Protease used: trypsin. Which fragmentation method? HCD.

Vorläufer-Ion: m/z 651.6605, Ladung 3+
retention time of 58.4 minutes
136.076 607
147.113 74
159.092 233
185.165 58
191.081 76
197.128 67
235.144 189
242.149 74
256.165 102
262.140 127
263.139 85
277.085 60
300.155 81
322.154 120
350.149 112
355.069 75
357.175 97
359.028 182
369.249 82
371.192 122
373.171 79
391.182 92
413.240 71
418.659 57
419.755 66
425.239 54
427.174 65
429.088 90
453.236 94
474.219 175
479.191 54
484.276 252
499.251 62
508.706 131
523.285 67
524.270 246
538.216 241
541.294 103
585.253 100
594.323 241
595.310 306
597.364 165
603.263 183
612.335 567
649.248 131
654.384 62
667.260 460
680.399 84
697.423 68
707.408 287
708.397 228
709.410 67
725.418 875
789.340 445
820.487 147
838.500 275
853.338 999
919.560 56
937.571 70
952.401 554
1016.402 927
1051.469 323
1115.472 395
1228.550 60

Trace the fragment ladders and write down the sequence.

The neutral mass calculated from the precursor m/z 651.6605 and charge 3+ is 1951.960 Da.

The y ladder begins at 19.018 (water plus a proton) and is read from the C-terminus:
y1 147.113: +128.095 = K
y2 262.140: +115.027 = D
y3 391.182: +129.042 = E
y4 538.216: +147.034 = M(+15.99)
y5 667.260: +129.044 = E
y6 853.338: +186.078 = W
y7 1016.402: +163.064 = Y
y8 1115.472: +99.070 = V
y9 1228.550: +113.078 = L/I
Step from the final y ion to the whole peptide (MH+): 724.42 = a gap of unknown composition

Reading from the N-terminal end, the b series starts at a proton (1.007):
b2 242.149: +241.142 = tentatively L/I + Q, order unknown
b3 357.175: +115.026 = D
b5 541.294: +184.119 = tentatively A + L/I, order unknown
b6 612.335: +71.041 = A
b7 725.418: +113.083 = L/I
b8 838.500: +113.082 = L/I
b9 937.571: +99.071 = V

The steps fix {241.142}D{184.119}ALLVYWEM[+15.9949]EDK, where a mass stands for residues that they leave open. I and L are not distinguished.

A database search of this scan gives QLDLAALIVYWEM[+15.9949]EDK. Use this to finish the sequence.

- QL: calculated 241.143, observed 241.142
- LA: calculated 184.121, observed 184.119
The whole peptide comes to 1951.960 Da, against 1951.960 measured.

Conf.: confident
Peak annotations: 136.076 (Imm-Y), 147.113 (y1), 159.092 (Imm-W), 235.144 (internal VY-CO), 242.149 (b2), 256.165 (internal LAA), 262.140 (y2), 263.139 (internal VY), 277.085 (internal EM[+15.9949]), 300.155 (internal DLA), 322.154 (internal YW-CO), 350.149 (internal YW), 357.175 (b3), 369.249 (internal LAAL), 371.192 (internal DLAA), 373.171 (y3-H2O), 391.182 (y3), 413.240 (internal LDLA), 418.659 (y6-NH3++), 427.174 (y6++), 453.236 (b4-NH3), 474.219 (y4-CH4SO), 479.191 (internal YWE), 508.706 (y7++), 523.285 (b5-H2O), 524.270 (b5-NH3), 538.216 (y4), 541.294 (b5), 594.323 (b6-H2O), 595.310 (b6-NH3), 603.263 (y5-CH4SO), 612.335 (b6), 649.248 (y5-H2O), 667.260 (y5), 697.423 (a7), 707.408 (b7-H2O), 708.397 (b7-NH3), 725.418 (b7), 789.340 (y6-CH4SO), 820.487 (b8-H2O), 838.500 (b8), 853.338 (y6), 919.560 (b9-H2O), 937.571 (b9), 952.401 (y7-CH4SO), 1016.402 (y7), 1051.469 (y8-CH4SO), 1115.472 (y8), 1228.550 (y9)